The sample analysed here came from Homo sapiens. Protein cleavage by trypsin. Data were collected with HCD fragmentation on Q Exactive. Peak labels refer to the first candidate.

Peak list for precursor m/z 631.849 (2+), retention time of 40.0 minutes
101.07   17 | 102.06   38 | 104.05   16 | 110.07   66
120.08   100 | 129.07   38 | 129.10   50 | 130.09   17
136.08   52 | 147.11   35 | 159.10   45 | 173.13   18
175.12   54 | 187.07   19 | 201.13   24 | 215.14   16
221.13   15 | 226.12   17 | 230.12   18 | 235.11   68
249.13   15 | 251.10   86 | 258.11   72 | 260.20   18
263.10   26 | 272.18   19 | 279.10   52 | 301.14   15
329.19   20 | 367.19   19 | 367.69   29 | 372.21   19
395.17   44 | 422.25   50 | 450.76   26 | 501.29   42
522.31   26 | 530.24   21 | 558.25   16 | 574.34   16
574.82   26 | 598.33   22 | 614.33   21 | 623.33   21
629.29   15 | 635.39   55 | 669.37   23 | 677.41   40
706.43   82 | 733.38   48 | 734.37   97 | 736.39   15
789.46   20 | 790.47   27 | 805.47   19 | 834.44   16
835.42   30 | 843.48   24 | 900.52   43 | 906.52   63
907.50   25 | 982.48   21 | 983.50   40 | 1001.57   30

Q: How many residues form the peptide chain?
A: Length: 13 residues.

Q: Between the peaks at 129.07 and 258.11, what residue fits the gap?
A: The gap comes to 129.04. The residue that fits is glutamate (E), residue mass 129.04.

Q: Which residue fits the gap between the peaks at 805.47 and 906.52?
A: Measured gap 101.05 versus residue mass 101.05: a match to threonine (T).

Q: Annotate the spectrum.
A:
y_1 147.11
y_2 260.20
y_7 677.41
y_8 805.47
y_9 906.52
b_2 129.07
b_3 258.11
y_1-18 129.10
y_1-17 130.09
a_2 101.07
a_3 230.12
precursor-17^2 623.33
VTQ internal 329.19
imm. E 102.06
imm. F 120.08

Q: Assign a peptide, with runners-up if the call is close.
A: AGEVTQGFAAALK (99%)

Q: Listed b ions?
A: b2 and b3.